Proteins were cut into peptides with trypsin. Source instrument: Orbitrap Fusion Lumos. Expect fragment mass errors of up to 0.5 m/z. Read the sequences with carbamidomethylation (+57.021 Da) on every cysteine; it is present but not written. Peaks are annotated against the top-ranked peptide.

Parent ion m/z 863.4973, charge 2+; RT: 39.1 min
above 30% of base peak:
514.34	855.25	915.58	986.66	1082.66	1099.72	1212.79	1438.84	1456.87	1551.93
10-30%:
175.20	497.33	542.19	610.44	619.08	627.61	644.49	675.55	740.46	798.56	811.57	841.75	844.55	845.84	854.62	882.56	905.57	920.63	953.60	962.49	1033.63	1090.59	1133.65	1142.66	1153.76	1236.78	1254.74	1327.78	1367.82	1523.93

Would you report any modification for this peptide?
The answer is no.

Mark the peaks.
175.20 = y1, 644.49 = y6, 844.55 = y8, 915.58 = y9, 986.66 = y10, 1099.72 = y11, 1212.79 = y12, 1327.78 = y13, 1456.87 = y14, 514.34 = b4, 740.46 = b6, 811.57 = b7, 882.56 = b8, 953.60 = b9, 1082.66 = b10, 1153.76 = b11, 1254.74 = b12, 1367.82 = b13, 1438.84 = b14, 1551.93 = b15, 497.33 = b4-NH3, 610.44 = b5-NH3, 1236.78 = b12-H2O, 1523.93 = a15

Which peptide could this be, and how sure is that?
{"LREDLLAAAEATIALR": "almost certain"}

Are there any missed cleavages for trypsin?
Missed cleavages: 1; C-terminal to R2.